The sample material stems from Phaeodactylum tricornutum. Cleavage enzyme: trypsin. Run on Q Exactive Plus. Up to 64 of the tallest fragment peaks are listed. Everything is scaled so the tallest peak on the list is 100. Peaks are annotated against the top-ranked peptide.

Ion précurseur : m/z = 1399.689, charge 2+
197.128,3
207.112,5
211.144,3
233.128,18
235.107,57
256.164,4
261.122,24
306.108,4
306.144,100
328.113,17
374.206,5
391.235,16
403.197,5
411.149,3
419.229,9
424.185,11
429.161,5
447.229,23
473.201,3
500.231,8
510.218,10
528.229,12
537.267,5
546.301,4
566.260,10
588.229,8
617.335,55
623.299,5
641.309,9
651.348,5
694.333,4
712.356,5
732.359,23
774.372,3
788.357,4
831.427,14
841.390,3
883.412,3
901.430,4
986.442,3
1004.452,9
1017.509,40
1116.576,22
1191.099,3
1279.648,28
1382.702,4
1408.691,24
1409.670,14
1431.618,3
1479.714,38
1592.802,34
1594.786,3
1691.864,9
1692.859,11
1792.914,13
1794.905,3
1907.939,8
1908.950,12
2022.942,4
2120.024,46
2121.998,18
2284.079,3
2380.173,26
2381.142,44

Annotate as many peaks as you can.
447.229 y4 | 546.301 y5 +V | 617.335 y6 +A | 732.359 y7 +D | 831.427 y8 +V | 1017.509 y9 +W | 1116.576 y10 +V | 1279.648 y11 +Y | 1408.691 y12 +E | 1479.714 y13 +A | 1592.802 y14 +L | 1691.864 y15 +V | 1792.914 y16 +T | 1907.939 y17 +D | 2022.942 y18 +D | 2120.024 y19 +P | 235.107 b2 +YA | 306.144 b3 +A | 419.229 b4 +L | 207.112 a2 | 391.235 a4 | 211.144 int LP | 233.128 int PY-CO | 256.164 int AAL | 261.122 int PY | 328.113 int PDD | 374.206 int LPY | 429.161 int PDDT | 473.201 int PYPD | 528.229 int PDDTV | 588.229 int PYPDD | 641.309 int PDDTVL | 1692.859 y15 13C | 1908.950 y17 13C

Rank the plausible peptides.
YAALPYPDDTVLAEYVWVDAVGNTR
ID confidence: firm

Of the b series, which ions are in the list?
b2, b3 and b4.

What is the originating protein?
Uncharacterized protein (PTTT1_LOCUS15413, A0A8J9TA02), residues 53 to 77.

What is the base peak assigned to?
The peak at m/z 306.144 comes from b3, that is, the first 3 residues (YAA), charge 1+.